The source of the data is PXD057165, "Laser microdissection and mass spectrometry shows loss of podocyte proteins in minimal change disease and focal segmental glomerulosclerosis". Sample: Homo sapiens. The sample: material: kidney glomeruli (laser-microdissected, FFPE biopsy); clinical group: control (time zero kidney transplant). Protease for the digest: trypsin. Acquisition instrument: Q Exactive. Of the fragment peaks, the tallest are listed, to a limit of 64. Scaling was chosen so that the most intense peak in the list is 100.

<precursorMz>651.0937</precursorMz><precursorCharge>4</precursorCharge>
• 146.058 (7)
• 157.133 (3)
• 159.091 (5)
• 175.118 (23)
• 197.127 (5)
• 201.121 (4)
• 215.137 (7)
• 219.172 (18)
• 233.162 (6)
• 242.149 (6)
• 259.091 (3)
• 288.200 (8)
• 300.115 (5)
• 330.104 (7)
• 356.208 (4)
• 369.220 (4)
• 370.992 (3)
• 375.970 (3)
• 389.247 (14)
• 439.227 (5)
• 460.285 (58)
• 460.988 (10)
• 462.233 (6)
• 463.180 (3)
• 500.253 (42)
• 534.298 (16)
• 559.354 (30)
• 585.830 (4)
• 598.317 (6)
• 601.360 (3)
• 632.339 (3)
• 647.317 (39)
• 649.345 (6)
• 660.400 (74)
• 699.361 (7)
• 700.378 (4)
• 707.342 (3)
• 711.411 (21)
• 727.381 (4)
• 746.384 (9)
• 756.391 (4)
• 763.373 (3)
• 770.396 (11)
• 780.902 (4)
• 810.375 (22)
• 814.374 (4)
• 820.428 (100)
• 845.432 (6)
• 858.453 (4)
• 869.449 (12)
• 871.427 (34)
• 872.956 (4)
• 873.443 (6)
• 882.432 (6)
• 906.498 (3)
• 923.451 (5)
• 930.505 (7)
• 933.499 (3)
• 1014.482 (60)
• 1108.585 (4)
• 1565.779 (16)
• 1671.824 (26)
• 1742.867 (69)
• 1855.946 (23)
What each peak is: y1 (175.118); internal-AVA (242.149); b9(2+) (462.233); y6 (500.253); y12(2+) (598.317); y7 (647.317); y8 (746.384); b15-H2O(2+) (763.373); b8 (810.375); b9 (923.451); y10 (930.505); b22(2+) (1108.585); y16 (1565.779); b16 (1671.824); b17 (1742.867); b18 (1855.946)
Leading candidate: GRPGPETDLLAVAEHQALVFGGGPGR
Chance of being right: 90%
Chemical formula: C114H181N35O35
Theoretical neutral mass: 2600.3459 Da
Precursor error: -0.1 ppm
Share of listed intensity explained: 33%
Bond coverage: 11 of 25
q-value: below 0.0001
Taxon: Homo sapiens
Measured neutral mass: 2600.346 Da
Stretches of unproven order: G1-D8, A11-E14, H15-Q16, G23-G25